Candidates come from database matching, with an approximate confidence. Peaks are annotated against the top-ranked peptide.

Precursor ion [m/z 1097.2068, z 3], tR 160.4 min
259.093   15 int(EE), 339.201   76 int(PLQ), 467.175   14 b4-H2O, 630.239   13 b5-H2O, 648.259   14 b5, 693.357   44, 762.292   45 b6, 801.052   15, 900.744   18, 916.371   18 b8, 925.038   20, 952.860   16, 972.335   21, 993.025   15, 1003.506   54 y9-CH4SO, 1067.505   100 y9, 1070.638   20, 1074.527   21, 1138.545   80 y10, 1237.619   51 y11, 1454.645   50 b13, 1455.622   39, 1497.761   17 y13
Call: EPEEYNPGPVDLNPLQFLVAPTDLAEFM[Oxidation]K
ID confidence: 90%
Modified residues: oxidation on M28
Mass error: +2.6 ppm
Matched intensity: 71%
Bond coverage: 8 of 28
Protein: Bifunctional lysine-specific demethylase and histidyl-hydroxylase (CHLRE_07g356600v5, A0A2K3DLP9)
Position in protein: 44-72
Taxon: Chlamydomonas reinhardtii
Neutral mass: 3288.599 Da
Stretches of unproven order: E1-Y5, P7-G8, P9-N13, P14-Q16, F17-L18, P21-K29

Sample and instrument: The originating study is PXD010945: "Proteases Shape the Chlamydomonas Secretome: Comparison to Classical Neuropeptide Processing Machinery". Sample origin: Chlamydomonas reinhardtii. Recorded for this sample: material: soluble secretome of mating gametes; extract: SDS-PAGE gel slice, tryptic digest. The sample was digested using trypsin. Instrument: Orbitrap Fusion.